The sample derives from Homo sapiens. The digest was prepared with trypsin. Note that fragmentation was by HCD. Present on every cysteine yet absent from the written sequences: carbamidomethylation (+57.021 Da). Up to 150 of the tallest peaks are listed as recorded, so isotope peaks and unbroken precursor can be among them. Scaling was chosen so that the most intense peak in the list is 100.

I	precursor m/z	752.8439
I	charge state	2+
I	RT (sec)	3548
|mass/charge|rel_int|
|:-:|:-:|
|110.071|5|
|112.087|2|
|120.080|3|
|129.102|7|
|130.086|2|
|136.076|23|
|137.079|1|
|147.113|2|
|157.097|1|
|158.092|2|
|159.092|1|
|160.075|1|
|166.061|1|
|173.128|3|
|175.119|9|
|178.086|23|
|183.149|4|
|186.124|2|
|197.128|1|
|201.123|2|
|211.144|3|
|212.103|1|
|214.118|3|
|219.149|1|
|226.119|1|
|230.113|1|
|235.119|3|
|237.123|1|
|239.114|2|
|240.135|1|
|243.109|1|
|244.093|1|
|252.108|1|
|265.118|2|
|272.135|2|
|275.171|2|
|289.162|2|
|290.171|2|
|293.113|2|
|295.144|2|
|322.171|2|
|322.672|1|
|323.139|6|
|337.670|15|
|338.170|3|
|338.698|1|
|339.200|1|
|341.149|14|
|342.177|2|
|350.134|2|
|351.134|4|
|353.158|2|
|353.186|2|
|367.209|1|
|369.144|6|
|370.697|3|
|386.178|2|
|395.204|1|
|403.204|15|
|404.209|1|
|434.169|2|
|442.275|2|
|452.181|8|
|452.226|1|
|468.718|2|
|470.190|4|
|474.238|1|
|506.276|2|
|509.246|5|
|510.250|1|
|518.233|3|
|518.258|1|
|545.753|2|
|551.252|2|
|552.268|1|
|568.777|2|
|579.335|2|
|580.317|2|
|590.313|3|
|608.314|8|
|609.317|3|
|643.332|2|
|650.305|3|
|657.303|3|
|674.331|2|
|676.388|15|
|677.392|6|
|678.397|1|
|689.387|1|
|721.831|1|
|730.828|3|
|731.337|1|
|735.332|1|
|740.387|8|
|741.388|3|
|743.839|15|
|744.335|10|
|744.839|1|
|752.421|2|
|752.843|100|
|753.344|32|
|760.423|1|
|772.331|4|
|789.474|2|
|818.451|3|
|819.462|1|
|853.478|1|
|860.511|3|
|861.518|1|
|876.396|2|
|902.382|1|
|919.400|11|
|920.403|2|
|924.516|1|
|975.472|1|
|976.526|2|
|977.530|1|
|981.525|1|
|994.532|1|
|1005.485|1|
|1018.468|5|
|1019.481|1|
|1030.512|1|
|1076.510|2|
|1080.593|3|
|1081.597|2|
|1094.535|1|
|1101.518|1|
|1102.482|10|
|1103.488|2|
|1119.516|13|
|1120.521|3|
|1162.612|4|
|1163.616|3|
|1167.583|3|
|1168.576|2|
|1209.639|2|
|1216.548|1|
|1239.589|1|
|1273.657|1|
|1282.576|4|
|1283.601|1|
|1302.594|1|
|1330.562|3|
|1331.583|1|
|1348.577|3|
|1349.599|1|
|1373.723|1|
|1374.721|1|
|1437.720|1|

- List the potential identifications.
  (ac)-YYTVFDRDNNR [high, 99%]

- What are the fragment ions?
  112.087,immonium R-NH3
120.080,immonium F
136.076,immonium Y
137.079,immonium Y isotope
158.092,y1-NH3
173.128,internal TV-CO
175.119,y1
178.086,a1
201.123,internal TV
237.123,internal YT-CO
265.118,internal YT
272.135,y2-NH3
289.162,y2
337.670,y5++
338.170,y5++ isotope
341.149,a2
351.134,b2-H2O
369.144,b2
386.178,y3-NH3
403.204,y3
404.209,y3 isotope
452.181,b3-H2O
468.718,y7++
470.190,b3
509.246,y8-H2O++
518.233,y4
518.258,y8++
551.252,b4-H2O
568.777,y9++
650.305,y10++
657.303,y5-NH3
674.331,y5
743.839,parent-H2O++
744.335,parent-H2O++ isotope
744.839,parent-H2O++ 2nd isotope
752.843,parent++
753.344,parent++ isotope
772.331,y6-NH3
919.400,y7-NH3
920.403,y7-NH3 isotope
1018.468,y8-NH3
1102.482,b8
1103.488,b8 isotope
1119.516,y9-NH3
1120.521,y9-NH3 isotope
1282.576,y10-NH3
1330.562,b10
Likely interfering peptide: GVTHNVPIYEGYALPHAIM(ox)R, 3+, precursor 752.05. Ions: b2 157.097, b4 395.204, y4 506.276, b6 608.314, y5 643.332, y6 740.387, b8 818.451, b11 1167.583